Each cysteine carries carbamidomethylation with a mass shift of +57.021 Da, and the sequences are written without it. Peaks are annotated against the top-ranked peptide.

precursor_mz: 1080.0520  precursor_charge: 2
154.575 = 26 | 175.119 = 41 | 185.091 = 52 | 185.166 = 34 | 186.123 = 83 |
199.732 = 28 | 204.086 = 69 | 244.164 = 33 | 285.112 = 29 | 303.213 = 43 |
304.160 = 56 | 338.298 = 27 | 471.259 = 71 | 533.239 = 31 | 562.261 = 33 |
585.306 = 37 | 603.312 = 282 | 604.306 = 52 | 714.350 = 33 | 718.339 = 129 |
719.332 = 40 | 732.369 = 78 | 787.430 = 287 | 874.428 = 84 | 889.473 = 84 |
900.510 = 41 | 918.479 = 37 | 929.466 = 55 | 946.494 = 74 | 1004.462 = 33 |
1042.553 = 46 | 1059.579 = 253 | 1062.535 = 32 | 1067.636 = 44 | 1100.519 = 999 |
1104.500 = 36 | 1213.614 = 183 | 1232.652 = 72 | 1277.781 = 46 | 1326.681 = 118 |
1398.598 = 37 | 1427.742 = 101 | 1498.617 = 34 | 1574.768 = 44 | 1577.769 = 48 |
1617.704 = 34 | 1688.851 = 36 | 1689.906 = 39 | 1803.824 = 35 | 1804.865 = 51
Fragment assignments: 175.119 = y_1 +R; 304.160 = y_2 +E; 603.312 = y_5 +GIE; 718.339 = y_6 +N(deam); 874.428 = y_8 +GV; 1100.519 = y_10 +PE; 1213.614 = y_11 +I; 1326.681 = y_12 +L; 1427.742 = y_13 +T; 1688.851 = y_15 +NF; 471.259 = b_5; 585.306 = b_6 +N; 732.369 = b_7 +F; 946.494 = b_9 +TL; 1059.579 = b_10 +I; 714.350 = b_7-H2O; 929.466 = b_9-NH3; 1042.553 = b_10-NH3; 186.123 = internal GK
Peptide matches:
* AVGKDNFTLIPEGVN(deam)GIEER | very strong
Formula: C94H151N25O33 | Theoretical neutral mass: 2158.0906 Da | Mass error: -0.5 ppm | Intensity explained: 64% | Protein: Dihydropyrimidinase-related protein 1 (CRMP1, Q14194) | Position in protein: 342-361 | Precursor neutral mass: 2158.089 Da

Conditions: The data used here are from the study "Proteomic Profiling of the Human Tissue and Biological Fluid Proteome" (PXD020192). organism=Homo sapiens. Sample conditions: material: frontal cortex; clinical group: normal. Proteolysis: trypsin. Setup: Q Exactive HF, HCD.